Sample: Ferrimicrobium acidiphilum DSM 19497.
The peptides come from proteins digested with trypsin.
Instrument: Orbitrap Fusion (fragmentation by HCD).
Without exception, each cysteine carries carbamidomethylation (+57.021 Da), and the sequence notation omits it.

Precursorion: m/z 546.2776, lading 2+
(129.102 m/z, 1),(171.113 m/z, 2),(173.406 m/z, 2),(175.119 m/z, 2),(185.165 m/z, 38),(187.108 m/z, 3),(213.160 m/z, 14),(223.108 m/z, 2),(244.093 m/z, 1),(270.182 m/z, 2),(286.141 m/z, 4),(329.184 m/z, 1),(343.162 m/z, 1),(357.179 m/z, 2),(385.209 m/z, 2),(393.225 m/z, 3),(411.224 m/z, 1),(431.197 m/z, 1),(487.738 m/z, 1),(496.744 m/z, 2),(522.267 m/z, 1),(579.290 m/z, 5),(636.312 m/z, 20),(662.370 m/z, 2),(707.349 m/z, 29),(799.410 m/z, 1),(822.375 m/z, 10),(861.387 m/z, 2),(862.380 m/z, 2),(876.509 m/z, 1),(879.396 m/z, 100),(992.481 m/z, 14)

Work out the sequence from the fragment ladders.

Converting the precursor at m/z 546.2776 (2+) to neutral mass gives 1090.541 Da.

The y-ion series, read from the C-terminus, with a start of 19.018 (water plus a proton):
y1 175.119: +156.101 = R
y3 393.225: +218.106 = a gap that may be A + F (this step gives no order)
y4 522.267: +129.042 = E
y5 579.290: +57.023 = G
y6 636.312: +57.022 = G
y7 707.349: +71.037 = A
y8 822.375: +115.026 = D
y9 879.396: +57.021 = G
y10 992.481: +113.085 = L/I
The gap from the last y ion to the whole peptide (MH+) is 99.07, which corresponds to V

b series (read from the N-terminus; start 1.007, a proton):
b2 213.160: +212.153 = a gap that may be L/I + V (this step gives no order)
b3 270.182: +57.022 = G
b4 385.209: +115.027 = D

What the steps support is VLGDAGGE[gap 218.106]R; they leave the rest open. Mass does not tell L from I, so L stands for either.

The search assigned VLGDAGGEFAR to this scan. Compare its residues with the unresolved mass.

218.106 = FA (calculated 218.106)
Calculated mass 1090.541 Da; observed 1090.541 Da.

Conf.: almost certain
Peaks accounted for: 171.113 -> internal-LG, 175.119 -> y1+, 185.165 -> a2+, 213.160 -> b2+, 244.093 -> internal-GDA, 270.182 -> b3+, 286.141 -> internal-LGD, 357.179 -> internal-LGDA, 385.209 -> b4+, 393.225 -> y3+, 431.197 -> y9-H2O++, 487.738 -> y10-H2O++, 496.744 -> y10++, 522.267 -> y4+, 579.290 -> y5+, 636.312 -> y6+, 707.349 -> y7+, 822.375 -> y8+, 861.387 -> y9-H2O+, 879.396 -> y9+, 992.481 -> y10+